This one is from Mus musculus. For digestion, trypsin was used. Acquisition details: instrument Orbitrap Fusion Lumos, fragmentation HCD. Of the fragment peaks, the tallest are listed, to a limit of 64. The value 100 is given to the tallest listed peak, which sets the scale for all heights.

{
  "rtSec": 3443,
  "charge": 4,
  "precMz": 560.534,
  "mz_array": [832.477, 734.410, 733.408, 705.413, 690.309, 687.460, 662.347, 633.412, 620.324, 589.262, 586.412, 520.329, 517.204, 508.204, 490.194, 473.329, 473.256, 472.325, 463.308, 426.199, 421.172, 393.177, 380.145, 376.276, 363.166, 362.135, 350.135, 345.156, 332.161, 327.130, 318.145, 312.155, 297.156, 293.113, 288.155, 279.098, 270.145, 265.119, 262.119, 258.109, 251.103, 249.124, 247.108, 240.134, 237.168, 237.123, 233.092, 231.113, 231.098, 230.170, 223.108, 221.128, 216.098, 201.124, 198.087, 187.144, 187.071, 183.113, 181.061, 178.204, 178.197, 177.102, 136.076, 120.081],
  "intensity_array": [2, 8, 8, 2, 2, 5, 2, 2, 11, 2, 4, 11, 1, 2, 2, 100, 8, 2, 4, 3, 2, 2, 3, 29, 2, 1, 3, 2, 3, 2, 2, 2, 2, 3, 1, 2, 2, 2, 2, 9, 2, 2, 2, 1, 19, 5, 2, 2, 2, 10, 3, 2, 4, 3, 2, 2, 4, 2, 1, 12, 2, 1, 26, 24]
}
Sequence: AGEYSVTYDGFNTFTIPK[+229.1629], fairly confident, 90%
Matched intensity: 76%
Measured neutral mass: 2238.107 Da
Fragment annotation: 376.276 [y1], 473.329 [y2], 237.168 [y2++], 586.412 [y3], 687.460 [y4], 258.109 [b3], 421.172 [b4], 508.204 [b5], 490.194 [b5-H2O], 589.262 [b6-H2O], 690.309 [b7-H2O], 393.177 [a4], 183.113 [int VT-H2O], 187.071 [int GE], 198.087 [int NT-H2O], 201.124 [int VT], 216.098 [int NT], 221.128 [int TF-CO], 223.108 [int YS-CO], 231.113 [int TF-H2O], 233.092 [int YS-H2O], 237.123 [int TY-CO], 247.108 [int TY-H2O], 249.124 [int TF], 251.103 [int YS], 262.119 [int FN], 265.119 [int TY], 270.145 [int SVT-H2O], 279.098 [int YD], 288.155 [int SVT], 293.113 [int EY], 345.156 [int FNT-H2O], 350.135 [int GEY], 362.135 [int EYS-H2O], 363.166 [int FNT], 380.145 [int EYS], 120.081 [F immonium], 136.076 [Y immonium], 230.170 [cleaved tag]